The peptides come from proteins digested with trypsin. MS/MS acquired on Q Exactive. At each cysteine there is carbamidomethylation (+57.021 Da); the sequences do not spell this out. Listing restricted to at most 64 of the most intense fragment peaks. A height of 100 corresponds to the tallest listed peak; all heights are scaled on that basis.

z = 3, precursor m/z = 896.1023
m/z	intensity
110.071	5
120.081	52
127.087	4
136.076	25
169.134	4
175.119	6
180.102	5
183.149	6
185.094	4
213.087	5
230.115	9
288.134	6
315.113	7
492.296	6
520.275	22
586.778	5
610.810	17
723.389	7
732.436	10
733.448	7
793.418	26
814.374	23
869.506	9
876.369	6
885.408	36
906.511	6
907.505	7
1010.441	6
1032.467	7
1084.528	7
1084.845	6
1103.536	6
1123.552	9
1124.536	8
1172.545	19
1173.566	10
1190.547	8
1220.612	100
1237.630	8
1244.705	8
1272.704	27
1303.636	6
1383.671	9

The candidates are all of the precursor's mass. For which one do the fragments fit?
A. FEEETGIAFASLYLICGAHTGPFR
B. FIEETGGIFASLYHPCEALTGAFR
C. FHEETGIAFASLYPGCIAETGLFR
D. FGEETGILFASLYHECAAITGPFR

FHEETGIAFASLYPGCIAETGLFR, candidate C. The matched b and y ions number 1 for A, 2 for B, 14 for C and 1 for D.

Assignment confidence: 0.99
Peak annotations: 110.071 (immonium H), 120.081 (immonium F), 136.076 (immonium Y), 175.119 (y1), 315.113 (internal-PGC), 492.296 (y4), 586.778 (b11-H2O++), 610.810 (y11++), 793.418 (y7), 814.374 (b7), 885.408 (b8), 906.511 (y8), 1032.467 (b9), 1103.536 (b10), 1123.552 (y10), 1172.545 (b11-H2O), 1190.547 (b11), 1220.612 (y11), 1303.636 (b12), 1383.671 (y12)